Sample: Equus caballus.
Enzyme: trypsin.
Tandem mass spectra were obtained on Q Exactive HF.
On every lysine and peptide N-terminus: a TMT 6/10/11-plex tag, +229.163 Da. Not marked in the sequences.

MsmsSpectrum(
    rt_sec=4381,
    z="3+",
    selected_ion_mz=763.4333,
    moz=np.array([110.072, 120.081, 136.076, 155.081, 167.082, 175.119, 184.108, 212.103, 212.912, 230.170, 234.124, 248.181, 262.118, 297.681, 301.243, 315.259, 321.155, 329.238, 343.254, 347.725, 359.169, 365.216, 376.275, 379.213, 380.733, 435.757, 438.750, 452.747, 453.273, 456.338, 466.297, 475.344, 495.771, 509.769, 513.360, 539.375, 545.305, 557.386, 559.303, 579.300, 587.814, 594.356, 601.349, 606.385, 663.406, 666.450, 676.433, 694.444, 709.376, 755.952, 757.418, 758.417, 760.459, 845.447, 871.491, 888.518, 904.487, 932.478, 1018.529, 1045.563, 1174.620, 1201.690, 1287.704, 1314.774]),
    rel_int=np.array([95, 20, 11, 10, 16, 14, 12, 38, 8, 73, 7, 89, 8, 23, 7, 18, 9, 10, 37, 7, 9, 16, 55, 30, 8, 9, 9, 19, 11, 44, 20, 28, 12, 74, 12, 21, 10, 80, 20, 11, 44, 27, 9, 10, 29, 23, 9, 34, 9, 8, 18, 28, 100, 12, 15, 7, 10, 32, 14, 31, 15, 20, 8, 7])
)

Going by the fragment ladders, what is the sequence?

From precursor m/z 763.4333 and charge 3+, the neutral mass comes to 2287.278 Da.

y ions, from the C-terminus, starting at water plus a proton (19.018):
y1 376.275: +357.257 = K(+229.16)
y2 475.344: +99.069 = V
y3 606.385: +131.041 = M
y4 663.406: +57.021 = G
y5 760.459: +97.053 = P
y6 888.518: +128.059 = Q
Final y -> MH+: 1399.77 = an unassigned stretch

Beginning at a proton (1.007), read the b ions from the N-terminus:
b1 329.238: +328.231 = V with the terminal +229.16
b2 466.297: +137.059 = H
b3 594.356: +128.059 = Q
b4 757.418: +163.062 = Y
b5 904.487: +147.069 = F
b6 1018.529: +114.042 = N
b 1174.620: +156.091 = a gap that fits R, or G + V (order open)
b 1287.704: +113.084 = L/I

Given the precursor mass, the b ion at 1287.704 and the y ion at 888.518 break bonds that are 113.07 apart: L/I

Combined: VHQYFN[gap 156.091]LLQPGMVK. These steps give only the mass of each gap. L = Leu or Ile.

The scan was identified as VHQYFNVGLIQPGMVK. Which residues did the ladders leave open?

Gap 156.091 -> VG (156.090)
Its calculated mass is 2287.292 Da, and the precursor gives 2287.278.

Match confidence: 99%
Peak labels: 110.072: imm(H) | 120.081: imm(F) | 136.076: imm(Y) | 155.081: int. PG | 230.170: whole tag | 234.124: int. FN-CO | 262.118: int. FN | 297.681: b3(2+) | 301.243: a1 | 329.238: b1 | 376.275: y1 | 379.213: b4(2+) | 380.733: y5(2+) | 452.747: b5(2+) | 466.297: b2 | 475.344: y2 | 509.769: b6(2+) | 559.303: b7(2+) | 579.300: b8-NH3(2+) | 587.814: b8(2+) | 594.356: b3 | 606.385: y3 | 663.406: y4 | 757.418: b4 | 760.459: y5 | 871.491: y6-NH3 | 888.518: y6 | 904.487: b5 | 1018.529: b6 | 1174.620: b8 | 1287.704: b9